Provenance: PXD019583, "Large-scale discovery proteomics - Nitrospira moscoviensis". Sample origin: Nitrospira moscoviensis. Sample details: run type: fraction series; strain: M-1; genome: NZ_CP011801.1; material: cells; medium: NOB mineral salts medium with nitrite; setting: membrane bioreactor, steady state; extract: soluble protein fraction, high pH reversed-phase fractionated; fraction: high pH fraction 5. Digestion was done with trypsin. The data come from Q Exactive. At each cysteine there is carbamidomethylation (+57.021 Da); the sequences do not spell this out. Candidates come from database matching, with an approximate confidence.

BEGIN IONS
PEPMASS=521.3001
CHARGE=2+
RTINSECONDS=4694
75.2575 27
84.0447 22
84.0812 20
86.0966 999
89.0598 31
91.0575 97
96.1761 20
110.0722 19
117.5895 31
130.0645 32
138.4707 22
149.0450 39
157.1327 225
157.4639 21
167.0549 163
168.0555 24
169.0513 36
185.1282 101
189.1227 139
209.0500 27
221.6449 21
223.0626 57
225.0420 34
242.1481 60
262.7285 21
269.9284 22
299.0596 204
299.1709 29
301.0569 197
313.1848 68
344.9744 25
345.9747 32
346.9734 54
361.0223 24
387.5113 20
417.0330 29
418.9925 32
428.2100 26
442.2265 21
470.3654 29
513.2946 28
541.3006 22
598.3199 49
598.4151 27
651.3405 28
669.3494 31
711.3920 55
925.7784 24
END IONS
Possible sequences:
  AIGAVEGLAALG - almost certain, 99%
Modified residues: none
Calculated monoisotopic mass: 1040.5866 Da
Precursor mass error: -0.9 ppm
Share of listed intensity explained: 52%
Cleavages seen: 7 of 11
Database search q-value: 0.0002
Protein match: Acetyl-coenzyme A carboxylase carboxyl transferase subunit alpha (accA, A0A0K2GBY5)
Species: Nitrospira moscoviensis
Neutral mass: 1040.586 Da
Order not shown by the fragments: A1-I2, V5-E6, L11-G12
Assignments: Imm-E-H2O = 84.0447 | Imm-L/I = 86.0966 | a2 = 157.1327 | b2 = 185.1282 | y2 = 189.1227 | b3 = 242.1481 | b4 = 313.1848 | b6 = 541.3006 | b7 = 598.3199 | b8 = 711.3920